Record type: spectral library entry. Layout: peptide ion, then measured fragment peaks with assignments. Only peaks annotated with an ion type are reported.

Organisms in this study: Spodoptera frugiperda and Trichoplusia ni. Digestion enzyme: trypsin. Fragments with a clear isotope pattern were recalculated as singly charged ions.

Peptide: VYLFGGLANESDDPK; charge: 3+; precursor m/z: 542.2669
120.081;180 [imm(F)],129.102;169 [y1-H2O],136.076;201 [imm(Y)],147.113;101 [y1],186.087;24 [internal-AN]
226.156;37 [y2-H2O],228.135;36 [internal-GGL],235.144;319 [a2],244.166;1000 [y2],262.119;93 [internal-FGG]
263.139;214 [b2],277.155;41 [internal-YL],359.193;40 [y3],376.223;42 [b3],561.254;222 [y5]
609.342;98 [a6],637.336;145 [b6],690.298;168 [y6],787.315;61 [y7-NH3],804.342;309 [y7]
858.341;111 [y8-NH3],875.375;113 [y8],1102.504;57 [y11]
Posterior probability: 99%

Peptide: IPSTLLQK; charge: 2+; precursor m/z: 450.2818
129.103;157 [y1-H2O],130.086;43 [y1-NH3],147.113;125 [y1],157.097;26 [internal-PS-CO],167.081;90 [internal-PS-H2O]
183.149;92 [a2],185.092;41 [internal-PS],197.128;50 [internal-TL-H2O],211.144;27 [b2],215.139;50 [internal-TL]
242.150;28 [internal-LQ],258.146;51 [y2-NH3],275.172;42 [y2],388.253;29 [y3],399.222;27 [b4]
415.257;23 [internal-STLL],501.345;37 [y4],512.310;94 [b5],602.387;105 [y5],689.418;381 [y6]
786.472;1000 [y7]
Posterior probability: 99%

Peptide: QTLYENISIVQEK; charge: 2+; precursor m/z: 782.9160
129.102;167 [y1-H2O],136.075;787 [imm(Y)],147.111;136 [y1],187.142;142 [internal-TL-CO],202.120;161 [a2]
212.102;261 [b2-H2O],215.139;234 [internal-TL],228.135;208 [internal-NI],230.114;341 [b2],244.093;622 [internal-EN]
325.186;361 [b3-H2O],343.194;184 [b3],489.230;206 [b4-NH3],503.282;645 [y4],703.401;1000 [y6]
816.485;254 [y7],930.530;312 [y8],1059.562;333 [y9],1222.612;462 [y10]
Posterior probability: 99%

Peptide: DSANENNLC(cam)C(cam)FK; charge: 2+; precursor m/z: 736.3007
120.081;48 [imm(F)],129.102;97 [y1-H2O],130.086;49 [y1-NH3],141.066;30 [internal-SA-H2O],147.113;162 [y1]
159.077;29 [internal-SA],175.072;202 [a2],185.056;337 [b2-H2O],186.087;90 [internal-AN],203.067;249 [b2]
216.099;33 [internal-NE-CO],226.083;47 [internal-NE-H2O],244.093;119 [internal-NE],256.093;334 [b3-H2O],274.104;38 [b3]
294.182;217 [y2],321.071;77 [internal-C(cam)C(cam)],388.145;29 [b4],454.213;542 [y3],500.166;33 [b5-NH3]
517.190;48 [b5],597.215;57 [y4-NH3],614.242;1000 [y4],727.329;422 [y5],841.370;391 [y6]
938.383;53 [y7-NH3],955.412;805 [y7],1066.443;296 [y8-H2O],1084.459;353 [y8],1198.497;454 [y9]
Posterior probability: 99%

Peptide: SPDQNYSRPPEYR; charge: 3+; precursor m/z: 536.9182
157.098;105 [a2],175.119;29 [y1],185.093;68 [b2],213.087;51 [internal-PD],282.109;18 [b3-H2O]
300.121;32 [b3],338.183;158 [y2],531.247;15 [p-NH3^3+],661.331;143 [y5],904.466;85 [y7]
1067.525;90 [y8],1181.569;333 [y9],1292.602;175 [y10-NH3],1309.629;486 [y10],1407.626;65 [y11-NH3]
1424.656;1000 [y11],1504.686;114 [y12-NH3],1521.710;646 [y12]
Posterior probability: 99%